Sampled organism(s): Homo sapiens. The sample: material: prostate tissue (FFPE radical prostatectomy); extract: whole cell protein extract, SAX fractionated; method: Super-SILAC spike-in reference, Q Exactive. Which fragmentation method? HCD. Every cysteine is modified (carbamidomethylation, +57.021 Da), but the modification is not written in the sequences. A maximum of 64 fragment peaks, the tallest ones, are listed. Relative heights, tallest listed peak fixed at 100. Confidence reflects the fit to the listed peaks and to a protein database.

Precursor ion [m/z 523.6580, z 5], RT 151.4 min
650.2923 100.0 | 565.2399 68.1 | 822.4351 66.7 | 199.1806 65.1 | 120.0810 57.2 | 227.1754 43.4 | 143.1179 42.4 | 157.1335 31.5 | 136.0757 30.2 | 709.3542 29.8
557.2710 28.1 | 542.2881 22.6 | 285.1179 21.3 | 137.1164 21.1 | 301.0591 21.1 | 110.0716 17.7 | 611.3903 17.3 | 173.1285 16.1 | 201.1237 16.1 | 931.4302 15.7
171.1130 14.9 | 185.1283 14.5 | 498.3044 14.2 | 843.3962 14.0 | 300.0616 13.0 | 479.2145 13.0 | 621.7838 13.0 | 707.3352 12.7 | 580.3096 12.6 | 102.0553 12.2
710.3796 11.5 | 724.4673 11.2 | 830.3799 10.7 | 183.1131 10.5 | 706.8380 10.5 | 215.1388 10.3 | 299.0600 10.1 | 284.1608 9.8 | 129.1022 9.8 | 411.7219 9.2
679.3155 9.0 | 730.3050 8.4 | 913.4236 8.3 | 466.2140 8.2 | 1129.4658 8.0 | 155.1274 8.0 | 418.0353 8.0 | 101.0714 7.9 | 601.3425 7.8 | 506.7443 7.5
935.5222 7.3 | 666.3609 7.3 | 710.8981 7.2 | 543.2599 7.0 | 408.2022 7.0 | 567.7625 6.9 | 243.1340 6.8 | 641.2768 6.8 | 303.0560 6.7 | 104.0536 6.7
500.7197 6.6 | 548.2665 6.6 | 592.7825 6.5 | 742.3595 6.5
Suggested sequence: ALCDRDVTVTAIGIGDMFHEKHE [very high]
Explained intensity: 51%
From protein: Collagen alpha-2(VI) chain (COL6A2, P12110)
Location: 746-768
Precursor neutral mass: 2613.254 Da
Peak identities: imm. E at 102.06, imm. M at 104.05, imm. H at 110.07, imm. F at 120.08, internal IG-CO at 143.12, a2 at 157.13, internal IG at 171.11, internal VT-CO at 173.13, internal VT-H2O at 183.11, b2 at 185.13, internal VT at 201.12, y2 at 285.12, b8²⁺ at 466.21, y7²⁺ at 479.21, b9-H2O²⁺ at 506.74, b10-H2O²⁺ at 557.27, y9²⁺ at 565.24, b11-H2O²⁺ at 592.78, y10²⁺ at 621.78, y11²⁺ at 650.29, y5 at 679.32, y12²⁺ at 706.84, y12²⁺ M+1 at 707.34, y13²⁺ at 742.36, b7 at 830.38, b8-H2O at 913.42, b8 at 931.43, y9 at 1129.47